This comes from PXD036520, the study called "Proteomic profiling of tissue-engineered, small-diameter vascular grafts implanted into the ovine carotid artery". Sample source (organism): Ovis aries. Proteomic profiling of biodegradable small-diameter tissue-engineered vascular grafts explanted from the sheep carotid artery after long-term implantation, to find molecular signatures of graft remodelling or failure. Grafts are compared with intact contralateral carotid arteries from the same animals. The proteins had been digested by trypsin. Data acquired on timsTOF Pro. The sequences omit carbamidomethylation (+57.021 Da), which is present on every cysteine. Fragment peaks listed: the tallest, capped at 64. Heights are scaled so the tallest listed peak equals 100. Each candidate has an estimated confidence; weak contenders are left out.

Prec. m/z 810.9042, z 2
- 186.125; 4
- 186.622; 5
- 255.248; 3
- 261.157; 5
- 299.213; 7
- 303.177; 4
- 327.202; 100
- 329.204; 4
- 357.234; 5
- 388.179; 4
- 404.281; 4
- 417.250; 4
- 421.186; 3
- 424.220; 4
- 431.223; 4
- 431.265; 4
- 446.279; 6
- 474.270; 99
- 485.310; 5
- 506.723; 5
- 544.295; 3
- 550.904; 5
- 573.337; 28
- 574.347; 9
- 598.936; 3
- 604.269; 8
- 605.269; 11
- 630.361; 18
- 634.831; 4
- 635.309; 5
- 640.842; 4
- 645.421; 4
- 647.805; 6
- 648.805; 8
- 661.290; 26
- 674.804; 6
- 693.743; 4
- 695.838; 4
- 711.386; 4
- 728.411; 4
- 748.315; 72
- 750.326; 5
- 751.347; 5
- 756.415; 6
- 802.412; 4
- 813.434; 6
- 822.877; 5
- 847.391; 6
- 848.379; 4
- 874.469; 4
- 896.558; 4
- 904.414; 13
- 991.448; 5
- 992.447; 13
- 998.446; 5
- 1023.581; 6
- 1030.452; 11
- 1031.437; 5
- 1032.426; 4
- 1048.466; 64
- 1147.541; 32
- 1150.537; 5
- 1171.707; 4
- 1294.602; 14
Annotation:
* 303.177 = y3 +GAR
* 604.269 = y6 +GED
* 661.290 = y7 +G
* 748.315 = y8 +S
* 847.391 = y9 +V
* 904.414 = y10 +G
* 991.448 = y11 +S
* 1048.466 = y12 +G
* 1147.541 = y13 +V
* 1294.602 = y14 +F
* 647.805 = y14(2+)
* 327.202 = b3 +(carb)-GIL
* 474.270 = b4 +F
* 573.337 = b5 +V
* 630.361 = b6 +G
* 1030.452 = y12-18
* 1031.437 = y12-17
* 695.838 = y15-17(2+)
* 186.125 = a2
* 446.279 = a4
* 417.250 = LFVG internal
Match: (carb)-GILFVGSGVSGGEDGAR (highly likely)
PTMs: carbamylation on the N-terminus
Molecular formula: C68H109N21O25
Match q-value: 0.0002
Measured neutral mass: 1619.794 Da
Order taken from the database: G1-L3, G12-D14, G15-R17